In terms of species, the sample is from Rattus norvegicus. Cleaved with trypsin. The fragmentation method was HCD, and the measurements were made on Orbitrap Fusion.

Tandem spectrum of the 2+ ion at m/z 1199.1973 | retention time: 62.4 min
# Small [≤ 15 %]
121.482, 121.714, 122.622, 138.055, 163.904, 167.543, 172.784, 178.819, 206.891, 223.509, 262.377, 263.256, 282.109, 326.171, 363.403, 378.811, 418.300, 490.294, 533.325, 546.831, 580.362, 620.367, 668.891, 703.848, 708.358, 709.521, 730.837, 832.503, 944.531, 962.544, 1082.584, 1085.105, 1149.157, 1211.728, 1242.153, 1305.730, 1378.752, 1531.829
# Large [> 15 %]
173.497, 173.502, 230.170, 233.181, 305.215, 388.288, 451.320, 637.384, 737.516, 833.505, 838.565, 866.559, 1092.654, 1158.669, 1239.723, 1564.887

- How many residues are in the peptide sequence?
  It has 13 residues.

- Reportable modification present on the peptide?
  Yes. Present: a TMTpro tag on the N-terminus, a TMTpro tag on K1 and a TMTpro tag on K13.

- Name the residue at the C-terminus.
  Lysine [K].

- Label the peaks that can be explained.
  y1	451.320
y2	580.362
y3	637.384
y5	833.505
y6	962.544
y8	1158.669
y9	1305.730
y11	1531.829
b1	737.516
b2	866.559
b4	1092.654
b5	1239.723
b6^2+	668.891
b8	1564.887
y6-H2O	944.531
a1	709.521
a2	838.565
a5	1211.728
int(PVE)	326.171
tag ion	305.215

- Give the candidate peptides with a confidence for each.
  [TMTpro]-K[TMTpro]EPEFPVEPVGEK[TMTpro]
Est. probability: 99%
Runners-up: none in contention

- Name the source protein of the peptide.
  Rho-associated protein kinase 2 (Rock2, Q62868), residues 1240 to 1252.

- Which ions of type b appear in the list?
  b1, b2, b4, b5, b6 and b8.

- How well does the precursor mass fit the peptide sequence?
  From the calculated m/z, 1199.1959, an error of +1.1 ppm follows.